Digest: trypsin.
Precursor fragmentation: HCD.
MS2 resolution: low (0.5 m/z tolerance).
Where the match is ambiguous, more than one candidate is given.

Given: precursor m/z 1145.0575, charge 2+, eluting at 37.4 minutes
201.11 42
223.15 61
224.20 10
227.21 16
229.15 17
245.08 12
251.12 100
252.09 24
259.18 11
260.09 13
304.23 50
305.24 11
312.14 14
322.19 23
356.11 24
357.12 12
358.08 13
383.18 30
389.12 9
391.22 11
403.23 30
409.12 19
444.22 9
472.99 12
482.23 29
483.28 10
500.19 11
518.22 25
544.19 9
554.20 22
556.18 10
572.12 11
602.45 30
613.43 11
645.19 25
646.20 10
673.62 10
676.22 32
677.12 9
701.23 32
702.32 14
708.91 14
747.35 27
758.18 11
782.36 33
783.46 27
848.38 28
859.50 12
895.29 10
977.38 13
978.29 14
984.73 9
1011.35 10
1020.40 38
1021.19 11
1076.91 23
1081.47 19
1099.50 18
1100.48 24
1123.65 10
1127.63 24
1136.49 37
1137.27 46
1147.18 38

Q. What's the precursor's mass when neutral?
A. (m/z − 1.00728) × 2 = 2288.100 Da.

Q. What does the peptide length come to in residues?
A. 20 residues long.

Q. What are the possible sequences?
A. HLASYEGTTTEGFLHYVAHR - 99%

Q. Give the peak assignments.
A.
223.15 a2
251.12 b2
304.23 b3-H2O
312.14 y2
322.19 b3
383.18 y3
391.22 b4-H2O
409.12 b4
482.23 y4
483.28 y4 isotope
544.19 a5
554.20 b5-H2O
572.12 b5
645.19 y5
646.20 y5 isotope
701.23 b6
702.32 b6 isotope
758.18 b7
782.36 y6
859.50 b8 or y15++
1020.40 y18++
1081.47 y9-H2O
1099.50 y9
1136.49 precursor-H2O++

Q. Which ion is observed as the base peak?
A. The ion b2 accounts for m/z 251.12: the first 2 residues (HL), charge 1+.

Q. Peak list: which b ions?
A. b2, b3, b4, b5, b6 and b7.

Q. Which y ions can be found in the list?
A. y2, y3, y4, y5, y6, y9 and y18.